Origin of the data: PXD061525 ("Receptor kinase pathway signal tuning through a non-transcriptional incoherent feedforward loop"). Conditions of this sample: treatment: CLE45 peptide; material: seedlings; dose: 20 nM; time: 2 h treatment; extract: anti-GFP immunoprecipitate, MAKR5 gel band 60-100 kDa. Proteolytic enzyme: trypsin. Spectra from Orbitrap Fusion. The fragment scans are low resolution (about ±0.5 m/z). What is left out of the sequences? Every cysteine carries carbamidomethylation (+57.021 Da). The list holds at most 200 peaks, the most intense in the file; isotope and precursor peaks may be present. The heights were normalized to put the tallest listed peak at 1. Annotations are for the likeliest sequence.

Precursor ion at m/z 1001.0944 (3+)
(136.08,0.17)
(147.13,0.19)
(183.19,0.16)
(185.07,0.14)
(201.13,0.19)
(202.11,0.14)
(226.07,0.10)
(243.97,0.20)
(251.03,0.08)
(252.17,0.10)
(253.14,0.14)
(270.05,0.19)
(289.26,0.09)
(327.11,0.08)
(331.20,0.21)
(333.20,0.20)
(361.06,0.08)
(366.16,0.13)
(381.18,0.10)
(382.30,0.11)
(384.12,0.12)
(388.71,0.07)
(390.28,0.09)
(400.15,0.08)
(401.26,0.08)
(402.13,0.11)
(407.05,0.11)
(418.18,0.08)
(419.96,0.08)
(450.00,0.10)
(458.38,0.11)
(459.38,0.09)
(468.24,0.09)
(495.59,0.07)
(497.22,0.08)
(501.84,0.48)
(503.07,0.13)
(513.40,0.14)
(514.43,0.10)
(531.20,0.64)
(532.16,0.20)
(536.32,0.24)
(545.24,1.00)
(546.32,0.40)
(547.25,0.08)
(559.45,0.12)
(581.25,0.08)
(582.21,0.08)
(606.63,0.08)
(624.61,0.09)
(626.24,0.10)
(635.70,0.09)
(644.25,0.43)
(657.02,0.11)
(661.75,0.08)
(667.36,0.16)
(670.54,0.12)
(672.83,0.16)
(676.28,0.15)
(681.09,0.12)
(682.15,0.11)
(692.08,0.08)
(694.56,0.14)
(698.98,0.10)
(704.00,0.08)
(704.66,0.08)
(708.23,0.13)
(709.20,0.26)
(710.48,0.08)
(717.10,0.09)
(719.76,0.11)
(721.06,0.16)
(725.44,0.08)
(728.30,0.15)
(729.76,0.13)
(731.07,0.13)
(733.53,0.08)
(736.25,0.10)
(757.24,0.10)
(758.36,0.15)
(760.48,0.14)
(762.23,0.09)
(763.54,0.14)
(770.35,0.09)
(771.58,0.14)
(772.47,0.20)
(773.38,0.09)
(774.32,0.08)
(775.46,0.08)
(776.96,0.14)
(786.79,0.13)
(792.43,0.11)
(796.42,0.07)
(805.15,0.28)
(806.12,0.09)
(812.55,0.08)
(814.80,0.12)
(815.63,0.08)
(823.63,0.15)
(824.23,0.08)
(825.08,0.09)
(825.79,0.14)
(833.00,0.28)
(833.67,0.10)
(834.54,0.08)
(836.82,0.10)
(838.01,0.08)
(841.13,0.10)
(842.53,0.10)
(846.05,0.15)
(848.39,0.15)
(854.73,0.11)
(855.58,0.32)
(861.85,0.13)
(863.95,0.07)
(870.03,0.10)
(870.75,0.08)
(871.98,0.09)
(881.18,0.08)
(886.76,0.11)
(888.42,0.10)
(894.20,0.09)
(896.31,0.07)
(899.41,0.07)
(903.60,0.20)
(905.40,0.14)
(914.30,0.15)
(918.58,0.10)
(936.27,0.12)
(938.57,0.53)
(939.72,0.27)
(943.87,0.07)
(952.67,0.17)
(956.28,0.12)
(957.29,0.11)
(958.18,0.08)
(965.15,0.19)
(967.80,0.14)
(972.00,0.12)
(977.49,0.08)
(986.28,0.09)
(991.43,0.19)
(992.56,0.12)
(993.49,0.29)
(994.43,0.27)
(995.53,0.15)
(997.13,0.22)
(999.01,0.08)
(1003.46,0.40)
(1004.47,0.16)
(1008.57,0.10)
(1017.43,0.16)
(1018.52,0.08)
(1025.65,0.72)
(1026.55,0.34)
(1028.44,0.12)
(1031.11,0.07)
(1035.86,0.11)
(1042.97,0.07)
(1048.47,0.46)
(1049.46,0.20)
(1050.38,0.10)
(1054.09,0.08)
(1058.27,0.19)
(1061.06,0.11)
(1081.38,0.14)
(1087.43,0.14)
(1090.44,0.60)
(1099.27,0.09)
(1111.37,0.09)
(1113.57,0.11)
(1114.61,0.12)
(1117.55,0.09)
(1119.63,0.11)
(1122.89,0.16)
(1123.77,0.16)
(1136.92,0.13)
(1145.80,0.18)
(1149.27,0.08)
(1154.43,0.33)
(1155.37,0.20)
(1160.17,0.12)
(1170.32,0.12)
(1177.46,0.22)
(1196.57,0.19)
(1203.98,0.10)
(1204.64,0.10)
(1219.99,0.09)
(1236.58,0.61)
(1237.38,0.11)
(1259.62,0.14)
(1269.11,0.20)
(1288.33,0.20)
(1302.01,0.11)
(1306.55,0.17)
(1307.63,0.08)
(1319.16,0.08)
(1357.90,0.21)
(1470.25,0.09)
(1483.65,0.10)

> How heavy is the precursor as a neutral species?
3000.261 Da, from (m/z − 1.00728) × 3.

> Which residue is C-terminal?
K (lysine).

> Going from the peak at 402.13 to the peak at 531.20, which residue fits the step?
The peaks are 129.07 apart, matching glutamate (E) with residue mass 129.04.

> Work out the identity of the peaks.
y1+ = 147.13, y3+ = 333.20, y5+ = 545.24, y6+ = 644.25, y8+ = 905.40, y9++ = 501.84, y10+ = 1117.55, y15++ = 855.58, y18++ = 997.13, y19++ = 1025.65, y20++ = 1090.44, y21++ = 1154.43, b2+ = 201.13, b4+ = 402.13, b5+ = 531.20, b15++ = 833.00, y13-H2O++ = 704.00, imm Y = 136.08, b5+ 13C = 532.16, y5+ 13C = 546.32

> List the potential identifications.
[+42.0106]-ASSNEYEEGPGERESGYDPNM[+15.9949]VPDSVK (prob. 99%)